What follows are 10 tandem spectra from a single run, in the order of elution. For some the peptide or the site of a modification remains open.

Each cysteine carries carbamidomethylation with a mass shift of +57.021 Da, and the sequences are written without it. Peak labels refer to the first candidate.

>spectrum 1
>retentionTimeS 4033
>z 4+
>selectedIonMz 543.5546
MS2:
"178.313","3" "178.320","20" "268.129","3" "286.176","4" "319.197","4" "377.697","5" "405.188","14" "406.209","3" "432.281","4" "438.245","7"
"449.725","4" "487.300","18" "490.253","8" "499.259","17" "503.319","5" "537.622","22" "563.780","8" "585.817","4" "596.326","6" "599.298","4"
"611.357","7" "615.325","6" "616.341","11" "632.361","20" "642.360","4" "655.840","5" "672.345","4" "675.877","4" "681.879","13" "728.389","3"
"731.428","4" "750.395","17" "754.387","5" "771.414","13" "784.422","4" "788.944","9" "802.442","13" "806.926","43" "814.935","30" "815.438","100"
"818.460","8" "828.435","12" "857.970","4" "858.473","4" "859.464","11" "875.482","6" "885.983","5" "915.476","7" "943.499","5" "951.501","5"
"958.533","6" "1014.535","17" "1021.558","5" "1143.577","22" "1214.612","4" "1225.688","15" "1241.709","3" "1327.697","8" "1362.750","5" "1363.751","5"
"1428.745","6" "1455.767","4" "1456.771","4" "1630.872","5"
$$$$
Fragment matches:
  951.501 z8
  788.944 z14 2+
  885.983 z16 2+ +HG
  943.499 z17 2+ +D
  596.326 c5
  406.209 c7 2+ +NT
  611.357 c11 2+
  675.877 c12 2+ +E
  857.970 c15 2+ +HNL
  915.476 c16 2+ +D
  1021.558 c18 2+ +VI
  858.473 c15 2+ 13C
Top hit: LRDHGNTVVVIEHNLDVIK - 90%
PTMs: none | Explained intensity: 10% | Neutral mass: 2170.189 Da | Stretches of unproven order: L1-R2, H4-G5, N6-T7, V8-I11, H13-L15, V17-I18
Looks chimeric with: YSHIPGVGSVEAITAK (3+, m/z 543.63): y3 319.197, y4 432.281, y5 503.319, y6 632.361, y7 731.428, b7 754.387, y8 818.460, y9 875.482, y13 1241.709

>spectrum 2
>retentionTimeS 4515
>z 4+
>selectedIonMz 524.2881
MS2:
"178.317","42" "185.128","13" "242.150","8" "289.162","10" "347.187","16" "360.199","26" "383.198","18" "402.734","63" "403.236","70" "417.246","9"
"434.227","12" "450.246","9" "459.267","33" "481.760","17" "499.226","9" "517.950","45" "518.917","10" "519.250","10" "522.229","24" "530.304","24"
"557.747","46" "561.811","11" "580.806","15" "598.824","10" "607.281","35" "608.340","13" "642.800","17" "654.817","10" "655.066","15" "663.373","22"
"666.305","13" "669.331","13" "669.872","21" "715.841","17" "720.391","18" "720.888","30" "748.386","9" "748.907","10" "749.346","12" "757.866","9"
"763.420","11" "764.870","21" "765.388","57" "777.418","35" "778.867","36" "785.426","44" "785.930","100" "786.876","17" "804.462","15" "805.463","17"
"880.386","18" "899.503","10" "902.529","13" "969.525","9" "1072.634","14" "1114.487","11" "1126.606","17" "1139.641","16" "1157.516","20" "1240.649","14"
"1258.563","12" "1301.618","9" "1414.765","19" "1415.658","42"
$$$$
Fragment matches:
  663.373 y11 2+
  598.824 z10 2+
  519.250 c4
  899.503 c8
  720.391 y6-NH3
  360.199 y6-H2O 2+
  969.525 y8-H2O
Top hit: CLVEVAPLQPIHSLPHQR - 60%
Neutral mass: 2093.123 Da

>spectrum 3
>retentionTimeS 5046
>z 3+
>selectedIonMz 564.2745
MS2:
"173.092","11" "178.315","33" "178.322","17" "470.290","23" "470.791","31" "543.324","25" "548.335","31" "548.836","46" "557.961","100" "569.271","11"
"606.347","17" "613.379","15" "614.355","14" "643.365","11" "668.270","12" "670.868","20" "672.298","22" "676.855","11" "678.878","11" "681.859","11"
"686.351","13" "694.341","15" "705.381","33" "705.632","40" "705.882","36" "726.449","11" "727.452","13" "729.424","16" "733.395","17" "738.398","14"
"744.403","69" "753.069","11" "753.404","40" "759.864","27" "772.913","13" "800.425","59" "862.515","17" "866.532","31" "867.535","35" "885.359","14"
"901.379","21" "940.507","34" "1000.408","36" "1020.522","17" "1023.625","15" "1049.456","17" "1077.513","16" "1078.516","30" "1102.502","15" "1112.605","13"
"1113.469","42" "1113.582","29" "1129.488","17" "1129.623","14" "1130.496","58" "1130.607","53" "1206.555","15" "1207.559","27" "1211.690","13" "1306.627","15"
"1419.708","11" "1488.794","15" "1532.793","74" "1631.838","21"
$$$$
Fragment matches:
  759.864 y13 2+
  643.365 z6
  1020.522 z9 +EFT
  694.341 z12 2+ +GFY
  173.092 b2 +TA
  672.298 c6
  1049.456 c9 +EFT
Top hit: TADGFYEFTDIAGKR - 90%
PTMs: none | Explained intensity: 8% | Neutral mass: 1689.802 Da | Stretches of unproven order: T1-A2, G4-Y6, E7-T9, D10-R15

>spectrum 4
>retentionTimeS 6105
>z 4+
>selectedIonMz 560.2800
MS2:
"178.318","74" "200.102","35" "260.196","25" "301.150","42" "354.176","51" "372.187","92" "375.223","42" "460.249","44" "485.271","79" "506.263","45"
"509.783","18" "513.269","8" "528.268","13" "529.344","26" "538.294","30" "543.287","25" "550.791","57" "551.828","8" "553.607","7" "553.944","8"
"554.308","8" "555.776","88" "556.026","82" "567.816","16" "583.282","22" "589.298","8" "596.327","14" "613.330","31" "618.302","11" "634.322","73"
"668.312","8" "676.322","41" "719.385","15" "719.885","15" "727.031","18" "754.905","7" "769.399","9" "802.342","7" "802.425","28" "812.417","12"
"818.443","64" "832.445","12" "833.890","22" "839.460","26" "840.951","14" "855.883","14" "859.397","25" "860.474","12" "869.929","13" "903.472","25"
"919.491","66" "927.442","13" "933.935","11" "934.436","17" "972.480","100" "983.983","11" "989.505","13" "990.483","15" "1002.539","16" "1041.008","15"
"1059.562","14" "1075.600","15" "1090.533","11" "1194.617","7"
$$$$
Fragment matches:
  583.282 y11 2+
  676.322 y12 2+ +W
  802.342 z8
  668.312 z12 2+
  855.883 z15 2+ +DPY
  933.935 z16 2+ +R
  990.483 z17 2+ +L
  529.344 c4
  719.385 c11 2+
  754.905 c12 2+ +A
  812.417 c13 2+ +D
  869.929 c14 2+ +D
  927.442 c15 2+ +D
  983.983 c16 2+ +L
  1041.008 c18 2+ +GG
  528.268 b8-H2O 2+
  555.776 p-H2O 4+
  556.026 p-NH3 4+
  719.885 c11 2+ 13C
  934.436 z16 2+ 13C
Top hit: ELLRDPYWPLHADDDLGGR - 99%
PTMs: none | Explained intensity: 25% | Neutral mass: 2237.091 Da | Stretches of unproven order: E1-L2, D5-Y7, P9-H11

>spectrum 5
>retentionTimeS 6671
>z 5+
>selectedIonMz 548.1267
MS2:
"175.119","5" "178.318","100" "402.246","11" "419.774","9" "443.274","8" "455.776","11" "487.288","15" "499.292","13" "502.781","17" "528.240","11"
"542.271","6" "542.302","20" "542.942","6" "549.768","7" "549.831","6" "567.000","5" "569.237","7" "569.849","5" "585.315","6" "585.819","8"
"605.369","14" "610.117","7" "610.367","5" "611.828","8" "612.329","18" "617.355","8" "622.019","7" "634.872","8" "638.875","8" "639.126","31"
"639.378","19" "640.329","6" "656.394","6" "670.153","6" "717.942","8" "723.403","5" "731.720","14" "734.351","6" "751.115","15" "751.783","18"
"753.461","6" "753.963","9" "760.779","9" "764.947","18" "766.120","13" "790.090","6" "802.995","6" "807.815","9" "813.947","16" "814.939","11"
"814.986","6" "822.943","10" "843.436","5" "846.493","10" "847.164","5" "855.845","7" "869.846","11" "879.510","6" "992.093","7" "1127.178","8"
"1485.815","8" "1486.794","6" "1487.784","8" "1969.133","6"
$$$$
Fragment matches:
  443.274 z4
  764.947 z14 2+
  751.115 z21 3+
  807.815 z23 3+ +AV
  487.288 c5
  455.776 c9 2+
  499.292 c10 2+ +S
  605.369 c12 2+ +LV
  717.942 c14 2+ +KP
  753.461 c15 2+ +A
  802.995 c16 2+ +V
  869.846 c25 3+
  753.963 c15 2+ 13C
Top hit: ALDAVRPIGSLVKPAVYLTALEKPSK - 80%; else AIDAVRPIGSLVKPAVYLTALEKPSK - 10%
These differ only by I and L, which have the same mass.
Neutral mass: 2735.597 Da

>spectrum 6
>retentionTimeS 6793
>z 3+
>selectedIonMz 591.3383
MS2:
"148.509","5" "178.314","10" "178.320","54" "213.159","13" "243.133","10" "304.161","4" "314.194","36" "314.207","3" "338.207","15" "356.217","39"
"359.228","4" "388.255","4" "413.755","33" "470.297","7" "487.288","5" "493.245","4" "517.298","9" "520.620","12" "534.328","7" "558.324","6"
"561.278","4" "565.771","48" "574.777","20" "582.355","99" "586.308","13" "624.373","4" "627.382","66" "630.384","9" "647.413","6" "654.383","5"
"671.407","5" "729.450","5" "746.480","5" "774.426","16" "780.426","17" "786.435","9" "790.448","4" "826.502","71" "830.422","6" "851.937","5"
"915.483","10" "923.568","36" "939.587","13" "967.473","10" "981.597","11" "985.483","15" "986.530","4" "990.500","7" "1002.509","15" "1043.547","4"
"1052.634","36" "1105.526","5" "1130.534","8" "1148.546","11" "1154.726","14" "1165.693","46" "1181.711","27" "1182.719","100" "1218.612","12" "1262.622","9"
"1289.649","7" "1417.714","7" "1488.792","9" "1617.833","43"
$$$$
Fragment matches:
  746.480 y6
  780.426 y14 2+
  520.620 y14 3+
  213.159 b2 +VI
  624.373 c6
  915.483 c9 +GAY
  1043.547 c10 +Q
  729.450 y6-NH3
Top hit: VIPPAEGAYQYPLLIK - 90%
PTMs: none | Explained intensity: 6% | Neutral mass: 1770.993 Da | Stretches of unproven order: V1-I2, P3-E6, G7-Y9, Y11-K16
Looks chimeric with: ELLPVLEAVAK (2+, m/z 591.36): b2 243.133, b3 356.217, y4 388.255, y5 517.298, y6 630.384, y8 826.502, y9 939.587

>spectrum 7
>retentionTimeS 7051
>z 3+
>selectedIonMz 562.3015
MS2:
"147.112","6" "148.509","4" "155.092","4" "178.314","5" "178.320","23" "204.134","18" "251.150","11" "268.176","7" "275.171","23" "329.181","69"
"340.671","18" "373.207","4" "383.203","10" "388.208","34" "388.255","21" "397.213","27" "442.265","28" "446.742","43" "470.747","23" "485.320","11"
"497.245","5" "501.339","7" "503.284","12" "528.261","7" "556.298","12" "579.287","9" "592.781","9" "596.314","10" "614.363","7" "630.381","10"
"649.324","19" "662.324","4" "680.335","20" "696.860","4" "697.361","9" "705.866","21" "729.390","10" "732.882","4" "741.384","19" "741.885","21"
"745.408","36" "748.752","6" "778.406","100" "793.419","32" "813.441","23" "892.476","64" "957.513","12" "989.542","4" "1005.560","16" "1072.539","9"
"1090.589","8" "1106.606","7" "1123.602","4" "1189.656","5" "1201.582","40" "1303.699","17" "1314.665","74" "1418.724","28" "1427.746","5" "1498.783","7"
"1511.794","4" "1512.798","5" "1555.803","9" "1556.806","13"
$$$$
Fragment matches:
  147.112 y1 +K
  204.134 y2 +G
  275.171 y3 +A
  388.255 y4 +L
  501.339 y5 +L
  630.381 y6 +E
  745.408 y7 +D
  373.207 y7 2+
  892.476 y8 +F
  446.742 y8 2+
  1005.560 y9 +I
  503.284 y9 2+
  1106.606 y10 +T
  485.320 z5
  614.363 z6 +E
  729.390 z7 +D
  989.542 z9 +IF
  1090.589 z10 +T
  1189.656 z11 +V
  1303.699 z12 +N
  1418.724 z13 +D
  251.150 b2 +LH
  579.287 b5 +DNV
  680.335 b6 +T
  340.671 b6 2+
  793.419 b7 +I
  397.213 b7 2+
  470.747 b8 2+ +F
  528.261 b9 2+ +D
  592.781 b10 2+ +E
  649.324 b11 2+ +L
  705.866 b12 2+ +L
  741.384 b13 2+ +A
  268.176 c2 +LH
  383.203 c3 +D
  497.245 c4 +N
  596.314 c5 +V
  697.361 c6 +T
  957.513 c8 +IF
  1072.539 c9 +D
  1201.582 c10 +E
  1314.665 c11 +L
  1427.746 c12 +L
  1498.783 c13 +A
  1555.803 c14 +G
  778.406 c14 2+
  662.324 b6-H2O
  388.208 b7-H2O 2+
  696.860 b12-H2O 2+
  556.298 p-H2O 3+
  741.885 b13 2+ 13C
  1556.806 c14 13C
Top hit: LHDNVTIFDELLAGK - 75%; else LHDNVTLFDELLAGK - 25%
These differ only by I and L, which have the same mass.
Neutral mass: 1683.883 Da

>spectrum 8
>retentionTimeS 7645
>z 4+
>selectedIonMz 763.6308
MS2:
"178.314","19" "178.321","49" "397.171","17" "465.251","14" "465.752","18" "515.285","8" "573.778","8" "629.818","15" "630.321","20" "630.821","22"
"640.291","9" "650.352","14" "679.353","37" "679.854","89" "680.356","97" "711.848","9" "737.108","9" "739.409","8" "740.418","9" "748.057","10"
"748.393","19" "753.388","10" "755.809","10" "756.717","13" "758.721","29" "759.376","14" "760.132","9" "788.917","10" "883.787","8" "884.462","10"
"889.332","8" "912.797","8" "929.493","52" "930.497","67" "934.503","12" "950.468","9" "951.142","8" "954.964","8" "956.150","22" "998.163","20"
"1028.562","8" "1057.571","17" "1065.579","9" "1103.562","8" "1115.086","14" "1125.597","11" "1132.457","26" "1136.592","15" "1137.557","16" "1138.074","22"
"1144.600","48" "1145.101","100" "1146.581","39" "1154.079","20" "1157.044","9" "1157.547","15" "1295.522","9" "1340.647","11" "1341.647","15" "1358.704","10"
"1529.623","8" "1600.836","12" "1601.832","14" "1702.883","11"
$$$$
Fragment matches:
  739.409 y12 2+
  883.787 y24 3+
  912.797 y25 3+ +S
  740.418 z6
  788.917 z13 2+
  950.468 z26 3+
  1157.044 c22 2+
  1340.647 c25 2+ +RPN
  759.376 p-NH3 4+
  1157.547 c22 2+ 13C
Top hit: DAESDIVTALNSGADDYVSKPFRPNELK - 90%
PTMs: none | Explained intensity: 8% | Neutral mass: 3050.494 Da | Stretches of unproven order: D1-A2, D5-D15, Y17-F22, R23-N25, E26-K28

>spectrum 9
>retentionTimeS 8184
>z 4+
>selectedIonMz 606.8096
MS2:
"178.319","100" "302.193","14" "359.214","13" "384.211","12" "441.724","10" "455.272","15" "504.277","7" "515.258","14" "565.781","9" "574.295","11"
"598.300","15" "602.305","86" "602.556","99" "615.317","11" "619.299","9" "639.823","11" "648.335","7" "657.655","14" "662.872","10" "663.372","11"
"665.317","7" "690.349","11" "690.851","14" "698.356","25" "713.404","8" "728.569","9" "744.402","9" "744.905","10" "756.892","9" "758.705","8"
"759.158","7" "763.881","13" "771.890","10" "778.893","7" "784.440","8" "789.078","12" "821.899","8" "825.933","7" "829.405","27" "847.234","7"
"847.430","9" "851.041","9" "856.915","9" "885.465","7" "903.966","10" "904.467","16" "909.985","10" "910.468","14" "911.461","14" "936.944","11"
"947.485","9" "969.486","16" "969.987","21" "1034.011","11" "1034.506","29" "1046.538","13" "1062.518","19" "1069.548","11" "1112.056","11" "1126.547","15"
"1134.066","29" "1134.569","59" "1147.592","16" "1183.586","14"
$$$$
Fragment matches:
  504.277 y4
  885.465 y7 +HLM
  598.300 y9 2+ +FY
  698.356 y11 2+ +TV
  771.890 y12 2+ +F
  829.405 y13 2+ +D
  936.944 y16 2+ +SGA
  619.299 z5
  639.823 z10 2+
  690.349 z11 2+ +T
  763.881 z12 2+ +F
  856.915 z14 2+ +AD
  1034.011 z18 2+
  1062.518 z19 2+ +G
  1126.547 z20 2+ +Q
  455.272 b4
  384.211 b8 2+
  441.724 b9 2+ +D
  515.258 b10 2+ +F
  565.781 b11 2+ +T
  615.317 b12 2+ +V
  302.193 c2 +RQ
  359.214 c3 +G
  713.404 c7
  784.440 c8 +A
  1046.538 c10 +DF
  1147.592 c11 +T
  574.295 c11 2+
  778.893 c14 2+ +VFY
  847.430 c15 2+ +H
  903.966 c16 2+ +L
  969.486 c17 2+ +M
  1069.548 c19 2+ +SL
  1134.066 c20 2+ +E
  602.305 p-H2O 4+
  602.556 p-NH3 4+
  690.851 z11 2+ 13C
  904.467 c16 2+ 13C
  969.987 c17 2+ 13C
  1134.569 c20 2+ 13C
Top hit: RQGLPSGADFTVFYHLMSLER - 50%; else RQGLPSGADFTVFYHLMSIER - 50%
These differ only by I and L, which have the same mass.
Neutral mass: 2423.209 Da

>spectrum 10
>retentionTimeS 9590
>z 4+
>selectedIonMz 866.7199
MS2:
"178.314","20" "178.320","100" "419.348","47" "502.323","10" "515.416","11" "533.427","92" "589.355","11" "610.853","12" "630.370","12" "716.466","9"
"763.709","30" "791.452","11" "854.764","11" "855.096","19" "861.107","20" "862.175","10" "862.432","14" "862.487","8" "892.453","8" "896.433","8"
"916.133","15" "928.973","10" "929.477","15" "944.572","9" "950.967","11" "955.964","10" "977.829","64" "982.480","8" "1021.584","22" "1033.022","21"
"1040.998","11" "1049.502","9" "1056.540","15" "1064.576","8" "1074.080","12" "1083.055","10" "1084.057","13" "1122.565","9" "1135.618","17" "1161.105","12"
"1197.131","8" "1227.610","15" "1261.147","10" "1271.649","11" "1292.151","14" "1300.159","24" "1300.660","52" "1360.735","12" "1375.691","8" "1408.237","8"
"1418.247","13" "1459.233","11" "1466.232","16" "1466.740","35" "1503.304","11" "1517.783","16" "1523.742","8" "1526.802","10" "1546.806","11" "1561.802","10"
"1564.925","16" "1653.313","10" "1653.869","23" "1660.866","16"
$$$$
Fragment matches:
  892.453 y8
  630.370 z6
  950.967 z17 2+
  1161.105 z21 2+
  1261.147 z23 2+ +EA
  1517.783 z28 2+
  716.466 c7
  944.572 c9 +DI
  1564.925 c15
  1021.584 c19 2+
  1360.735 c25 2+
  1418.247 c26 2+ +D
  1503.304 c28 2+ +AV
  1546.806 c29 2+ +S
  1653.869 c31 2+ +TI
Top hit: KVVSTLADIEALPIPDPHKDLGYVMDAVSTIR - 90%
PTMs: none | Explained intensity: 17% | Neutral mass: 3462.850 Da | Stretches of unproven order: K1-S4, T5-A7, D8-I9, E10-A11, L12-P15, D16-K19, D20-V24, A27-V28, T30-I31

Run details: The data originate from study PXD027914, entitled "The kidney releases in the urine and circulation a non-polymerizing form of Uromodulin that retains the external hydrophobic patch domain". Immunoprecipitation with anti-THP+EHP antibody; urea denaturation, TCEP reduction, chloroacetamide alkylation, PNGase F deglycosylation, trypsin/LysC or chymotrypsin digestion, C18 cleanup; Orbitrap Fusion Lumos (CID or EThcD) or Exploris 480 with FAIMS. Conditions of this sample: organism: Homo sapiens; method: Orbitrap Fusion Lumos, trypsin digest, EThcD. Protein digestion was performed with trypsin. Peptide fragmentation: EThcD.